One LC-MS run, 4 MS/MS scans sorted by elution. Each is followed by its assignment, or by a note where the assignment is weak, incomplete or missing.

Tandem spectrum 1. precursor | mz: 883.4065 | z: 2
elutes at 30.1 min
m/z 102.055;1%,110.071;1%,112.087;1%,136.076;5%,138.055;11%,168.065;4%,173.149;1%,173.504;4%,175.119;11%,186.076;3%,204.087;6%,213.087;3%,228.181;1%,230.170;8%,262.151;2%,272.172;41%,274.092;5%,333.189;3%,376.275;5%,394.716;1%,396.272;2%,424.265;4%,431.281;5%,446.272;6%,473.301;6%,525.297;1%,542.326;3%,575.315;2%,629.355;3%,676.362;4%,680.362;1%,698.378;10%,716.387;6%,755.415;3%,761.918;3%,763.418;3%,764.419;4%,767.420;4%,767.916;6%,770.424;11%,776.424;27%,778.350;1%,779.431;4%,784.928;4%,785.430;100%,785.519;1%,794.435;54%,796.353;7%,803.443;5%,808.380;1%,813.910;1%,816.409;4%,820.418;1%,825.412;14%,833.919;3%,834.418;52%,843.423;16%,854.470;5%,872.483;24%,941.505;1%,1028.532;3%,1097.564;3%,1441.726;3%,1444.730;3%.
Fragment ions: immonium E (102.055), immonium R-17 (112.087), y1 (175.119), whole tag (230.170), y2 (262.151), y3 (333.189), y4 (446.272), b2 (473.301), b3-98 (542.326), y5 (575.315), b4-98 (629.355), y6 (676.362), b12^2 (796.353), parent-98^2 (834.418), y8-18 (854.470), y8 (872.483), y9-98 (941.505), y10-98 (1028.532)
Candidates, best first: {"(tmt)-SRS(ph)SS(ph)PVTELASR": "65%", "(tmt)-S(ph)RSSS(ph)PVTELASR": "25%", "(tmt)-SRSS(ph)S(ph)PVTELASR": "5%"}
These differ only in where the modification sits.
Measured neutral mass: 1764.798 Da

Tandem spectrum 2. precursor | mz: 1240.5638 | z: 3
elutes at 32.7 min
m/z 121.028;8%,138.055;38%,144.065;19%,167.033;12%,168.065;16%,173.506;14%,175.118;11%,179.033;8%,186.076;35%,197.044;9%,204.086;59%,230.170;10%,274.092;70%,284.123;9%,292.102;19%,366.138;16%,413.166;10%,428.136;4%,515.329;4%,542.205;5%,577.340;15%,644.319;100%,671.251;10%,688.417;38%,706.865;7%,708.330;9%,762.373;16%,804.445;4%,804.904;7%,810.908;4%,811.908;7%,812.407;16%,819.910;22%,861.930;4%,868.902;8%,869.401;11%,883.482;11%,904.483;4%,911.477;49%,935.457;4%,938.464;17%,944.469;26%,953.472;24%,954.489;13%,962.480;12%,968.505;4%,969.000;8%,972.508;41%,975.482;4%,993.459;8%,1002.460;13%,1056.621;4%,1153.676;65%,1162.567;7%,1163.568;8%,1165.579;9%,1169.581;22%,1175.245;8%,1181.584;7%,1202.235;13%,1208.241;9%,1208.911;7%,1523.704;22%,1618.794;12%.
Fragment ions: y1 (175.118), whole tag (230.170), internal DPA (284.123), y4 (515.329), b5 (644.319), y13-98^2 (706.865), b7 (812.407), y15-98^2 (819.910), y15^2 (868.902), y15^2 13C (869.401), a8 (883.482), b8 (911.477), y9-18 (954.489), y9 (972.508), y18-98^2 (1002.460), b15 (1618.794)
Candidates, best first: {"(tmt)-GGQGDPAVPAQQPADPST(ph)PERQSS(ph)PSGSEQLVR": "55%", "(tmt)-GGQGDPAVPAQQPADPS(ph)TPERQSS(ph)PSGSEQLVR": "25%"}
These differ only in where the modification sits.
Measured neutral mass: 3718.670 Da

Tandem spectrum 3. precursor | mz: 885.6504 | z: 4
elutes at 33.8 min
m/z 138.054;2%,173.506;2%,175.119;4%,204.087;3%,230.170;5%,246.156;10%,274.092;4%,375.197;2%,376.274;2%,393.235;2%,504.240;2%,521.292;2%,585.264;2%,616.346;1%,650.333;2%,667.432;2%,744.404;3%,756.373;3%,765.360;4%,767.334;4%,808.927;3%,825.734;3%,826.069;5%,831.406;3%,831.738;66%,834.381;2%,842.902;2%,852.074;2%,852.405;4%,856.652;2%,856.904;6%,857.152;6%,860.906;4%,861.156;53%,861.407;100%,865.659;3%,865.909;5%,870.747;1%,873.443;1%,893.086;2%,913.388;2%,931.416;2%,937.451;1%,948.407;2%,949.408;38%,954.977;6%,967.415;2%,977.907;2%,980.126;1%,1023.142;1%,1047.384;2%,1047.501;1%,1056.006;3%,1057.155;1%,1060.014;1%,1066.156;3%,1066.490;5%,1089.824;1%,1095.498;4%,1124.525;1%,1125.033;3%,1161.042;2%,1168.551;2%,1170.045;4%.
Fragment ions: y1 (175.119), whole tag (230.170), y2 (246.156), y3 (375.197), b1 (393.235), y4 (504.240), b2 (521.292), internal PERSD (585.264), y8^2 (616.346), b3 (650.333), y10^2 (744.404), y16^3 (756.373), b4 (765.360), b11-98^2 (767.334), y11^2 (808.927), y18^3 (831.738), b5-98 (834.381), parent-98^4 (861.156), parent-98^4 13C (861.407), y12^2 (873.443), b13-98^2 (913.388), b6-98 (949.408), y13^2 (954.977), b14-98^2 (977.907), b6 (1047.384), y15-17^2 (1047.501), y15^2 (1056.006)
Candidates, best first: {"(tmt)-YQEDS(ph)DPERSDYEEQQLQK(tmt)EEEAR": "85%", "(tmt)-YQEDSDPERS(ph)DYEEQQLQK(tmt)EEEAR": "10%"}
These differ only in where the modification sits.
Explained intensity: 76%; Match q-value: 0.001; Measured neutral mass: 3538.572 Da

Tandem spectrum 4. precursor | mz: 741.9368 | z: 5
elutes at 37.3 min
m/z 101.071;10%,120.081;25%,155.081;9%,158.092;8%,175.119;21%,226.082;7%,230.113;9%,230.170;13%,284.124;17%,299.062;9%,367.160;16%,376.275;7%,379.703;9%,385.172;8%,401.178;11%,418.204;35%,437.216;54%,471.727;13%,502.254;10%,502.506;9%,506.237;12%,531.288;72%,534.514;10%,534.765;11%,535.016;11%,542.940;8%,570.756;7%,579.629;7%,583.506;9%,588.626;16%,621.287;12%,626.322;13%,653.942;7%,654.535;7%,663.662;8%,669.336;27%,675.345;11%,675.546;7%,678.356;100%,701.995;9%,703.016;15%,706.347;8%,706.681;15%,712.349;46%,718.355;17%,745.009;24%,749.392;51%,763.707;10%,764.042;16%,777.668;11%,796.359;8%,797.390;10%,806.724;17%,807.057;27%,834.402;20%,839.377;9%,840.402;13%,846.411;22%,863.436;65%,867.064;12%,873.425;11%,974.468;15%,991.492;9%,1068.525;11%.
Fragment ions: immonium Q (101.071), immonium F (120.081), internal PG (155.081), y1-17 (158.092), y1 (175.119), internal TQ (230.113), whole tag (230.170), internal EPG (284.124), b5^2 (379.703), internal PGET (385.172), y3-17 (401.178), y3 (418.204), b6^2 (437.216), b7-98^2 (471.727), y4 (531.288), b12^3 (653.942), y5 (678.356), y6 (749.392), b15^3 (777.668), y7-17 (846.411), y7 (863.436), b6 (873.425), y8-17 (974.468), y8 (991.492)
Candidates, best first: {"(tmt)-GERGEDS(ph)S(ph)EEK(tmt)HLEEPGETQNAFLNER": "45%", "(tmt)-GERGEDS(ph)SEEK(tmt)HLEEPGET(ph)QNAFLNER": "45%"}
These differ only in where the modification sits.
Measured neutral mass: 3704.648 Da

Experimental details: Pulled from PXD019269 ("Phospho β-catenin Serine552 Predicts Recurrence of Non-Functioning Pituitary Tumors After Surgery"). Sample origin: Homo sapiens. SDS lysis of frozen tumour tissue, pooling per subgroup, trypsin digestion, TMT 4-plex labelling, basic pH RP fractionation into 12 fractions, TiO2 phosphopeptide enrichment; nanoLC-MS/MS on Orbitrap Fusion/Velos, HCD, data-dependent. The sample: material: pituitary tumour tissue; clinical group: non-functioning pituitary tumour; extract: TiO2 phosphopeptide enrichment; tmt channels: non-invasive/non-recurrent (126), invasive (127, 129), recurrent (130); fraction: bRPLC fraction 11. The digestion used trypsin. Fragmentation method: HCD.